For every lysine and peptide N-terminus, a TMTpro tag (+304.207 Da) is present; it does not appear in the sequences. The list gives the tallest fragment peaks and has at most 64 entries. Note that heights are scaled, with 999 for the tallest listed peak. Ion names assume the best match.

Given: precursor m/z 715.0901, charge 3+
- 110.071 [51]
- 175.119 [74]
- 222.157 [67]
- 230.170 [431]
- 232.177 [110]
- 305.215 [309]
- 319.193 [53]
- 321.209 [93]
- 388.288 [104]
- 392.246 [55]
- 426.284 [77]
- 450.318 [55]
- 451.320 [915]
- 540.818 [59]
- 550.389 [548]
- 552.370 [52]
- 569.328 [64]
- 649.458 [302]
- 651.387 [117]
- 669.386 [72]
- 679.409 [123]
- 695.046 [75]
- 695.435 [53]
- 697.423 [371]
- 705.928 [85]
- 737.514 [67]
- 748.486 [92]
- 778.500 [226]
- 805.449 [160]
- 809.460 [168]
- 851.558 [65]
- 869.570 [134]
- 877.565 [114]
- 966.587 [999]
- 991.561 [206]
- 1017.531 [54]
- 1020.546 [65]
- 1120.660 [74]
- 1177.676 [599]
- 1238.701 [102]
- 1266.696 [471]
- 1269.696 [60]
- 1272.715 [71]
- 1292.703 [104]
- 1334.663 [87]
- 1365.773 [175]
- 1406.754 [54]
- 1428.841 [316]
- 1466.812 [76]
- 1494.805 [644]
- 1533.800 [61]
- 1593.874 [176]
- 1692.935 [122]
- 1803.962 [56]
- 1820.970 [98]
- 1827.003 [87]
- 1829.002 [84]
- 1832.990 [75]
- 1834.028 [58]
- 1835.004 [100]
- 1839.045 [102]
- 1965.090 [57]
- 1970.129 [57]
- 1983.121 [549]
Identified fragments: b3 966.587 | y1 451.320 | b9 1494.805 | y9 1177.676 | y2 550.389 | b7 1266.696 | whole tag 305.215 | y3 649.458 | y4 778.500 | b10 1593.874 | b8 1365.773 | b11 1692.935 | y5 877.565 | y10 1292.703 | a7 1238.701 | b2(2+) 426.284 | a9 1466.812 | y8 1120.660 | b1 737.514 | b2 851.558 | b6(2+) 569.328 | b5(2+) 540.818 | y11 1406.754
Peptide call: KNN[+0.9840]GGGEVEVVK (99%)
PTMs: deamidation on N3; Precursor error: +0.9 ppm; Intensity explained: 57%; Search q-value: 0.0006; Order taken from the database: none

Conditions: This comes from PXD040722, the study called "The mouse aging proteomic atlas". Sampled organism(s): Mus musculus. Conditions of this sample: strain: C57BL/6J; genotype: wild type; mixed in run: ages 6, 15, 24 and 30 months. The digest was prepared with trypsin. Acquisition instrument: Orbitrap Fusion Lumos.